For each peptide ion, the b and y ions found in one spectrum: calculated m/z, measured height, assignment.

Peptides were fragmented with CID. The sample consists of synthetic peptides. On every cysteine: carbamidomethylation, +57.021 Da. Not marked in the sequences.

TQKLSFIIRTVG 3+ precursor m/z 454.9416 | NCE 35
peak 175.1077 1 <y2+>
peak 216.6319 1 <y4++>
peak 230.1135 7 <b2+>
peak 236.1499 1 <b4++>
peak 273.1739 8 <y5++>
peak 276.1554 1 <y3+>
peak 279.6659 1 <b5++>
peak 329.7159 28 <y6++>
peak 353.2001 14 <b6++>
peak 358.2085 2 <b3+>
peak 403.2502 4 <y7++>
peak 409.7422 38 <b7++>
peak 432.2565 24 <y4+>
peak 446.7662 1 <y8++>
peak 466.2842 3 <b8++>
peak 471.2926 2 <b4+>
peak 503.3082 1 <y9++>
peak 544.3348 5 <b9++>
peak 545.3406 100 <y5+>
peak 558.3246 7 <b5+>
peak 567.3557 21 <y10++>
peak 594.8586 20 <b10++>
peak 631.3850 4 <y11++>
peak 644.3928 13 <b11++>
peak 658.4246 18 <y6+>
peak 705.3930 24 <b6+>
peak 805.4930 1 <y7+>
peak 818.4771 8 <b7+>
peak 892.5251 1 <y8+>
peak 931.5612 1 <b8+>
peak 1005.6091 1 <y9+>
peak 1133.7041 1 <y10+>

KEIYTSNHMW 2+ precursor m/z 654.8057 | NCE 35
peak 205.0972 5 <y1+>
peak 258.1448 5 <b2+>
peak 318.1736 1 <b5++>
peak 336.1376 18 <y2+>
peak 371.2289 10 <b3+>
peak 388.1632 1 <y6++>
peak 418.7111 1 <b7++>
peak 469.6949 2 <y7++>
peak 473.1966 24 <y3+>
peak 487.2405 100 <b8++>
peak 526.2369 1 <y8++>
peak 534.2922 11 <b4+>
peak 552.7607 91 <b9++>
peak 587.2395 4 <y4+>
peak 635.3399 7 <b5+>
peak 674.2715 9 <y5+>
peak 722.3719 3 <b6+>
peak 775.3192 22 <y6+>
peak 836.4149 11 <b7+>
peak 938.3825 28 <y7+>
peak 973.4738 46 <b8+>
peak 1051.4666 25 <y8+>
peak 1104.5143 6 <b9+>
peak 1180.5092 26 <y9+>

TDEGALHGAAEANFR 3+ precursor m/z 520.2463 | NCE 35
peak 175.1190 1 <y1+>
peak 217.0819 13 <b2+>
peak 254.1373 1 <y4++>
peak 318.6586 1 <y5++>
peak 322.1874 1 <y2+>
peak 346.1245 4 <b3+>
peak 354.1772 3 <y6++>
peak 362.6667 1 <b7++>
peak 391.1774 1 <b8++>
peak 403.1460 1 <b4+>
peak 426.6960 3 <b9++>
peak 436.2303 3 <y3+>
peak 462.2145 3 <b10++>
peak 474.1831 1 <b5+>
peak 486.7359 3 <y9++>
peak 507.2674 10 <y4+>
peak 526.7358 1 <b11++>
peak 543.2780 8 <y10++>
peak 562.2543 2 <b12++>
peak 578.7965 5 <y11++>
peak 587.2672 1 <b6+>
peak 607.3073 38 <y12++>
peak 619.2758 1 <b13++>
peak 636.3100 6 <y5+>
peak 671.8286 100 <y13++>
peak 707.3471 7 <y6+>
peak 724.3260 1 <b7+>
peak 778.3842 1 <y7+>
peak 781.3475 1 <b8+>
peak 835.4057 3 <y8+>
peak 852.3846 2 <b9+>
peak 923.4218 1 <b10+>
peak 972.4646 1 <y9+>
peak 1052.4644 1 <b11+>
peak 1085.5487 1 <y10+>
peak 1123.5015 1 <b12+>
peak 1237.5443 1 <b13+>

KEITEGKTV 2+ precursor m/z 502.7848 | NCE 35
peak 202.6288 1 <y4++>
peak 219.1339 32 <y2+>
peak 258.1448 7 <b2+>
peak 347.2289 4 <y3+>
peak 371.2289 18 <b3+>
peak 374.2160 1 <y7++>
peak 393.7214 2 <b7++>
peak 404.2504 28 <y4+>
peak 444.2453 47 <b8++>
peak 472.2766 10 <b4+>
peak 533.2930 7 <y5+>
peak 601.3192 22 <b5+>
peak 634.3406 31 <y6+>
peak 658.3406 10 <b6+>
peak 747.4247 41 <y7+>
peak 786.4356 100 <b7+>
peak 876.4673 61 <y8+>
peak 887.4833 3 <b8+>

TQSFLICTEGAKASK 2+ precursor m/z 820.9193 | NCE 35
peak 230.1135 1 <b2+>
peak 234.1448 1 <y2+>
peak 305.1819 10 <y3+>
peak 317.1456 5 <b3+>
peak 396.2165 2 <y8++>
peak 433.2769 11 <y4+>
peak 464.2140 3 <b4+>
peak 476.2318 3 <y9++>
peak 504.3140 7 <y5+>
peak 532.7739 6 <y10++>
peak 561.3355 23 <y6+>
peak 577.2980 15 <b5+>
peak 589.3159 5 <y11++>
peak 662.8501 7 <y12++>
peak 690.3781 22 <y7+>
peak 690.3821 22 <b6+>
peak 704.3505 5 <b13++>
peak 706.3661 56 <y13++>
peak 747.8665 11 <b14++>
peak 770.3954 5 <y14++>
peak 791.4258 35 <y8+>
peak 850.4128 2 <b7+>
peak 951.4564 100 <y9+>
peak 951.4604 100 <b8+>
peak 1064.5405 76 <y10+>
peak 1080.5031 3 <b9+>
peak 1137.5245 1 <b10+>
peak 1177.6245 32 <y11+>
peak 1208.5616 5 <b11+>
peak 1324.6930 15 <y12+>
peak 1336.6566 4 <b12+>
peak 1407.6937 11 <b13+>
peak 1411.7250 28 <y13+>
peak 1494.7257 5 <b14+>

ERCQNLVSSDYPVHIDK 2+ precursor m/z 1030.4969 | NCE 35
peak 375.2238 2 <y3+>
peak 446.1816 1 <b3+>
peak 494.2375 3 <b8++>
peak 512.2827 11 <y4+>
peak 537.2667 1 <y9++>
peak 537.7535 1 <b9++>
peak 574.2402 1 <b4+>
peak 595.2670 1 <b10++>
peak 611.3511 3 <y5+>
peak 630.3170 1 <y11++>
peak 676.7986 1 <b11++>
peak 686.8590 1 <y12++>
peak 688.2831 2 <b5+>
peak 708.4039 20 <y6+>
peak 725.3250 10 <b12++>
peak 774.8592 1 <b13++>
peak 801.3672 5 <b6+>
peak 807.9097 1 <y14++>
peak 843.3887 39 <b14++>
peak 871.4672 64 <y7+>
peak 887.9250 1 <y15++>
peak 899.9307 17 <b15++>
peak 900.4356 34 <b7+>
peak 957.4442 100 <b16++>
peak 986.4942 6 <y8+>
peak 987.4677 8 <b8+>
peak 1073.5262 4 <y9+>
peak 1074.4996 4 <b9+>
peak 1160.5582 13 <y10+>
peak 1189.5266 89 <b10+>
peak 1259.6266 4 <y11+>
peak 1352.5900 25 <b11+>
peak 1372.7107 2 <y12+>
peak 1449.6427 1 <b12+>
peak 1486.7537 1 <y13+>
peak 1548.7111 22 <b13+>
peak 1614.8123 1 <y14+>
peak 1685.7700 4 <b14+>
peak 1774.8429 1 <y15+>
peak 1798.8541 1 <b15+>
peak 1913.8810 1 <b16+>
peak 1930.9440 1 <y16+>

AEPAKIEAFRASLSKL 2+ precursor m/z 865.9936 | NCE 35
peak 260.1969 1 <y2+>
peak 298.1397 1 <b3+>
peak 347.2289 1 <y3+>
peak 369.1768 1 <b4+>
peak 460.3130 2 <y4+>
peak 461.2794 1 <y8++>
peak 479.2556 1 <b9++>
peak 497.2718 1 <b5+>
peak 547.3450 2 <y5+>
peak 557.3062 1 <b10++>
peak 561.3193 1 <y10++>
peak 592.8248 5 <b11++>
peak 610.3559 7 <b6+>
peak 618.3821 3 <y6+>
peak 636.3408 6 <b12++>
peak 681.9088 8 <y12++>
peak 692.8828 9 <b13++>
peak 717.4274 2 <y13++>
peak 736.3988 4 <b14++>
peak 739.3985 4 <b7+>
peak 765.9537 100 <y14++>
peak 774.4832 5 <y7+>
peak 800.4463 46 <b15++>
peak 810.4356 6 <b8+>
peak 830.4750 3 <y15++>
peak 921.5516 7 <y8+>
peak 957.5040 2 <b9+>
peak 992.5887 11 <y9+>
peak 1113.6051 4 <b10+>
peak 1121.6313 21 <y10+>
peak 1184.6422 6 <b11+>
peak 1234.7155 19 <y11+>
peak 1271.6743 4 <b12+>
peak 1362.8103 3 <y12+>
peak 1384.7583 5 <b13+>
peak 1433.8475 1 <y13+>
peak 1471.7904 2 <b14+>
peak 1530.9003 2 <y14+>